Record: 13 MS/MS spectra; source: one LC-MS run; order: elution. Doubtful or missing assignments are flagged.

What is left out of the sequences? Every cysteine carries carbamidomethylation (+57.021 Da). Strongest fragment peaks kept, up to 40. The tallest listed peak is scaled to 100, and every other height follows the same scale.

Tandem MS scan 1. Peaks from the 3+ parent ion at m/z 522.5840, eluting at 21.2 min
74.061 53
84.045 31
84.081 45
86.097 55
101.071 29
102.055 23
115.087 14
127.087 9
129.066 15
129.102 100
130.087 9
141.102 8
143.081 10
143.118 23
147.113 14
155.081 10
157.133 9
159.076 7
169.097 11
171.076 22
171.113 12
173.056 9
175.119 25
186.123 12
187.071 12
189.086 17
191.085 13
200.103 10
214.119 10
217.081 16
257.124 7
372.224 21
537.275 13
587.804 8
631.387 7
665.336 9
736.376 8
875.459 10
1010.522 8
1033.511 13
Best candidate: M[+15.9949]AEGKPAEAQTNFR [90%]
Peaks accounted for: imm T at 74.061; imm K-NH3 at 84.081; imm E-H2O at 84.045; imm Q at 101.071; y(1) at 175.119; imm E at 102.055; y(4) at 537.275; a(2) at 191.085; y(9) at 1033.511; b(2)-CH4SO at 155.081; y(5) at 665.336; y(6) at 736.376

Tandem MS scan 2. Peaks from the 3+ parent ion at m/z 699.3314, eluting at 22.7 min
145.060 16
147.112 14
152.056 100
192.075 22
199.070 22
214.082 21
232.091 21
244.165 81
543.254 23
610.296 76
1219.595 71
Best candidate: SGSESGSIATPDDDKYNKPK [90%]
Peaks accounted for: y(2) at 244.165; y(10)(2+) at 610.296; y(10) at 1219.595; b(3) at 232.091; b(3)-H2O at 214.082; b(2) at 145.060; y(1) at 147.112

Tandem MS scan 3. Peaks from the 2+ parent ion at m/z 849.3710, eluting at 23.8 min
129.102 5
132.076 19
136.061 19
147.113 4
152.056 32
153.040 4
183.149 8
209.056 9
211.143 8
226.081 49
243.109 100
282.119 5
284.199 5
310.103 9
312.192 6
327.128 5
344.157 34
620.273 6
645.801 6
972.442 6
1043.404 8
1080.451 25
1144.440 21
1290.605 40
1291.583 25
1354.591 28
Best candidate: NQTPITTEEGM[+15.9949]DM[+15.9949]AK [90%]
Peaks accounted for: b(2) at 243.109; b(2)-NH3 at 226.081; b(3) at 344.157; y(12) at 1354.591; y(10)-CH4SO at 1080.451; y(10) at 1144.440; internal PI-CO at 183.149; internal PI at 211.143; y(9) at 1043.404; y(6)-CH4SO at 620.273; internal TPI at 312.192; y(1)-H2O at 129.102; b(3)-NH3 at 327.128; y(1) at 147.113

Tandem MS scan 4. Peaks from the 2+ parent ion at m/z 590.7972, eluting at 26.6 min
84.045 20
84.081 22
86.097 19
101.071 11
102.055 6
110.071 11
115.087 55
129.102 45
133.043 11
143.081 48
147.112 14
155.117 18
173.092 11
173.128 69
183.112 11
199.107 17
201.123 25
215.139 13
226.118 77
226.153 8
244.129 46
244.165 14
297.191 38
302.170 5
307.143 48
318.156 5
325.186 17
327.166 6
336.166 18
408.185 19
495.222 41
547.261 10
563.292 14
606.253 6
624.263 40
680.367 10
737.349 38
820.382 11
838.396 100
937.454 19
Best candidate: AATVTLESTCK [99%]
Peaks accounted for: y(7) at 838.396; b(3)-H2O at 226.118; internal TV-CO at 173.128; a(2) at 115.087; b(2) at 143.081; y(2) at 307.143; b(3) at 244.129; y(1)-H2O at 129.102; y(4) at 495.222; y(5) at 624.263; y(6) at 737.349; internal TV at 201.123; imm K-NH3 at 84.081; imm E-H2O at 84.045; imm L/I at 86.097; b(4)-H2O at 325.186; y(1) at 147.112; internal TL at 215.139; internal TV-H2O at 183.112; imm C(cam) at 133.043; internal AT at 173.092; y(7)-H2O at 820.382; y(5)-H2O at 606.253; imm E at 102.055; internal TVT at 302.170

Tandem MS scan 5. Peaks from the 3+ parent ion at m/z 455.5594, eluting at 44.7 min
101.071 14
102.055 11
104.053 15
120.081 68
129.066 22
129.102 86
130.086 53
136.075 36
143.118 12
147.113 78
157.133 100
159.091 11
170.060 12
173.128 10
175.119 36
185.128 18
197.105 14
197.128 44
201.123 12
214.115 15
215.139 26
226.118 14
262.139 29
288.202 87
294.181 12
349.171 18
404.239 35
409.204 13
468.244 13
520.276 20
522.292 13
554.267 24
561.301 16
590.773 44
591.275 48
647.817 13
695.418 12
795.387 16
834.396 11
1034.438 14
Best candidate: ALGRPQDMFSDK [90%]
Peaks accounted for: a(2) at 157.133; y(1)-H2O at 129.102; y(1) at 147.113; imm F at 120.081; y(1)-NH3 at 130.086; y(10)(2+) isotope at 591.275; y(10)(2+) at 590.773; y(2) at 262.139; y(3) at 349.171; b(2) at 185.128; imm M at 104.053; imm Q at 101.071

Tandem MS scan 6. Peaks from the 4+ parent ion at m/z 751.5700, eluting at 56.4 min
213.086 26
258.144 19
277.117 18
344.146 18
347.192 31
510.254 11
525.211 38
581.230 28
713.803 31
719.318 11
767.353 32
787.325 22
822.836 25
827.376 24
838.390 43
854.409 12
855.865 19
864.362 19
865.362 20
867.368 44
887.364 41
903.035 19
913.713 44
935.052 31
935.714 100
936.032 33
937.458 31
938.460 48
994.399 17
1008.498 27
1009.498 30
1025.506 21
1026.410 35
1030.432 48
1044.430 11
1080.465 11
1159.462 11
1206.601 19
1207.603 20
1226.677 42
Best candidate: SLPDGSSHYEGRPGADM[+15.9949]AEYDFEEAEK [90%]
Peaks accounted for: y(8) at 1030.432; y(7) at 867.368; b(17)(2+) at 887.364; y(3) at 347.192; y(25)(3+) at 935.052; internal PDGSSH at 581.230; y(20)(3+) at 787.325; y(23)(3+) at 864.362; y(2)-H2O at 258.144; y(9) at 1159.462

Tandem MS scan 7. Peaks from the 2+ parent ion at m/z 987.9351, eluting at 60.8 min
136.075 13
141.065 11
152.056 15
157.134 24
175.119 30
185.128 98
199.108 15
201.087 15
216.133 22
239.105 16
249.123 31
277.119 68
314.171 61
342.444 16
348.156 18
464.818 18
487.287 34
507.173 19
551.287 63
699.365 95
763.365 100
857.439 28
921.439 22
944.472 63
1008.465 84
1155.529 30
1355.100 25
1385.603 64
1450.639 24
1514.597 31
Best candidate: LAEFEDDFSGTPDGM[+15.9949]TVK [90%]
Peaks accounted for: y(7) at 763.365; b(2) at 185.128; y(7)-CH4SO at 699.365; y(10) at 1008.465; internal EF at 277.119; y(13) at 1385.603; y(5) at 551.287; y(10)-CH4SO at 944.472; b(3) at 314.171; y(5)-CH4SO at 487.287; internal EF-CO at 249.123; y(11) at 1155.529; y(9)-CH4SO at 857.439; y(14)-CH4SO at 1450.639; a(2) at 157.134; y(9) at 921.439; internal FEDD at 507.173; internal AEF at 348.156; internal TP at 199.108; internal AE at 201.087

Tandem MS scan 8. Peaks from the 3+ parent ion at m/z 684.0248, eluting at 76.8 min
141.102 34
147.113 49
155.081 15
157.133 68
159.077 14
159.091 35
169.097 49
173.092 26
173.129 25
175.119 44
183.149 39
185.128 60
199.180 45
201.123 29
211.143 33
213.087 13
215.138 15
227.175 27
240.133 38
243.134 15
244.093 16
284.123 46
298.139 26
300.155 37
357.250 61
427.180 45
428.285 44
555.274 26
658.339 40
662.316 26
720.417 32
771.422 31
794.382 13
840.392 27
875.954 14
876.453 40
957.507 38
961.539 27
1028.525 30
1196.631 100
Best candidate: IADPAEEKPAAWLDDAPLK [99%]
Peaks accounted for: y(11) at 1196.631; a(2) at 157.133; y(3) at 357.250; b(2) at 185.128; y(1) at 147.113; internal PA at 169.097; internal ADP at 284.123; internal PAEE at 427.180; y(4) at 428.285; y(6) at 658.339; internal PL-CO at 183.149; internal PAA at 240.133; y(8) at 957.507; b(3) at 300.155; imm W at 159.091; internal PA-CO at 141.102; internal PL at 211.143; y(7) at 771.422; internal PAE at 298.139; internal PAEEK at 555.274; y(16)(2+) at 875.954; internal DP at 213.087

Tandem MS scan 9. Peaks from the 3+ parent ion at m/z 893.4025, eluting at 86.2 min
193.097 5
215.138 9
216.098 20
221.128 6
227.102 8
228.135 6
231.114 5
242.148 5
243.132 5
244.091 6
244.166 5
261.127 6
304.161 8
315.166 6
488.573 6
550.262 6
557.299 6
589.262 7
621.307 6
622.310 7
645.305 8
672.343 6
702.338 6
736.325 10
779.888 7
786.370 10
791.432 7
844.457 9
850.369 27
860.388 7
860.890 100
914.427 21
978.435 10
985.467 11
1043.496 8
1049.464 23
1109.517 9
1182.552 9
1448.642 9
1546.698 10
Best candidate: FTETGALWM[+15.9949]LGYDQAQNDAM[+15.9949]VER [90%]
Peaks accounted for: y(7) at 850.369; y(9) at 1049.464; y(8)-CH4SO at 914.427; y(9)-CH4SO at 985.467; y(6) at 736.325; y(7)-CH4SO at 786.370; y(8) at 978.435; y(13)-CH4SO at 1448.642; y(2) at 304.161; y(10)(2+) at 589.262; y(5) at 621.307; b(7)-H2O at 702.338; a(2) at 221.128; y(4) at 550.262; y(5)-CH4SO at 557.299; internal GAL at 242.148; b(2)-H2O at 231.114

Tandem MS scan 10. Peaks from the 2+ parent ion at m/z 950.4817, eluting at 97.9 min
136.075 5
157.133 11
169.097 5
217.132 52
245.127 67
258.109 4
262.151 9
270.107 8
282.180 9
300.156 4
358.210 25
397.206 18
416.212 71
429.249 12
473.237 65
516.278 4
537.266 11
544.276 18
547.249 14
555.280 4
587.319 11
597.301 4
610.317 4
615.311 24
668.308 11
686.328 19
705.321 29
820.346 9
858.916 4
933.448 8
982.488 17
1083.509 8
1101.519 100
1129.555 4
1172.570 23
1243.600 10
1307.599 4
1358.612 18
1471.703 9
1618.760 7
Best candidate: AIPFLDAAPALDGTMPGDK [99%]
Peaks accounted for: y(11) at 1101.519; y(4) at 416.212; internal PF at 245.127; internal PFLD at 473.237; internal PF-CO at 217.132; y(7) at 705.321; internal IPF at 358.210; internal PFLDAA at 615.311; y(12) at 1172.570; internal PALD at 397.206; internal PFLDA at 544.276; y(14) at 1358.612; y(5) at 547.249; b(4) at 429.249; a(2) at 157.133; y(13) at 1243.600; y(15) at 1471.703; y(8) at 820.346; b(3) at 282.180; internal PGD at 270.107; y(11)-H2O at 1083.509; y(16) at 1618.760; internal AP at 169.097; internal LDA at 300.156; internal DAA at 258.109

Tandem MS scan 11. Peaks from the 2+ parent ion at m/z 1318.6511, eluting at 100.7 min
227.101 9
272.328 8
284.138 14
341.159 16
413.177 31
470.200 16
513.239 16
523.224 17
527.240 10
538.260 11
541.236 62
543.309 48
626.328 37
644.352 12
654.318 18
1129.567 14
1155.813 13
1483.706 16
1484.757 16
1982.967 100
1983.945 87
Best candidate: GPWEAIPTDVSPQEAWDLTPEVAK [90%]
Peaks accounted for: y(18) at 1982.967; b(5) at 541.236; y(5) at 543.309; a(6) at 626.328; internal PWE at 413.177; b(6) at 654.318; b(5)-H2O at 523.224; a(5) at 513.239; b(3) at 341.159; b(4) at 470.200; internal PW at 284.138; y(10) at 1129.567; y(6) at 644.352; internal PE at 227.101

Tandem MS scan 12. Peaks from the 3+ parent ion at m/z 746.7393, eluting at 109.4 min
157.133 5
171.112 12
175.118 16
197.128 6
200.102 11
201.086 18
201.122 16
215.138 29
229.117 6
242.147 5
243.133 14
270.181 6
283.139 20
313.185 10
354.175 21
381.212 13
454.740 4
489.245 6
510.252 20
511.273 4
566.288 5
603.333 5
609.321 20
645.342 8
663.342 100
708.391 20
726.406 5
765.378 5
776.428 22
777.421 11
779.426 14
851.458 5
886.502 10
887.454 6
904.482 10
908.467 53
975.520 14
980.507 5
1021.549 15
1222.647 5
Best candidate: ELPPSLDVVAELAQLPGQAYK [90%]
Peaks accounted for: y(6) at 663.342; a(2) at 215.138; y(7) at 776.428; internal PGQA at 354.175; internal PPSLD at 510.252; internal PGQ at 283.139; y(11)(2+) at 609.321; internal AE at 201.086; internal SL at 201.122; b(10) at 1021.549; b(2) at 243.133; y(9) at 975.520; y(3) at 381.212; internal VA at 171.112; internal AQ at 200.102; y(8) at 904.482; internal LAQ at 313.185; internal LD at 229.117; y(8)-NH3 at 887.454; internal VVA at 270.181; y(5) at 566.288; internal QL at 242.147

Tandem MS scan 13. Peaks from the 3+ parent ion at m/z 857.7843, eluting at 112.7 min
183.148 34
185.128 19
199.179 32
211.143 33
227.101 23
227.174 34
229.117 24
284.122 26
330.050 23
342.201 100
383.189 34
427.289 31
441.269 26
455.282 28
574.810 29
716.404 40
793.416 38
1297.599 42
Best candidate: LLDIVPEGVPLQEAFSM[+15.9949]ADEILR [60%]
Peaks accounted for: b(3) at 342.201; y(11) at 1297.599; b(2) at 227.174; internal PL-CO at 183.148; internal VPEG at 383.189; internal PL at 211.143; a(2) at 199.179; a(4) at 427.289; b(4) at 455.282; internal LDIV at 441.269; internal PEG at 284.122; internal LD at 229.117; internal PE at 227.101

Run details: Derived from Phaeocystis antarctica. The study examines how the Antarctic haptophyte Phaeocystis antarctica responds to a matrix of iron and vitamin B12 conditions, testing whether it requires B12. Cultures were analysed by label-free shotgun proteomics with proteogenomics, which detected a B12-independent methionine synthase fusion protein (MetE-fusion). Proteolysis was carried out with trypsin. Which instrument? Q Exactive.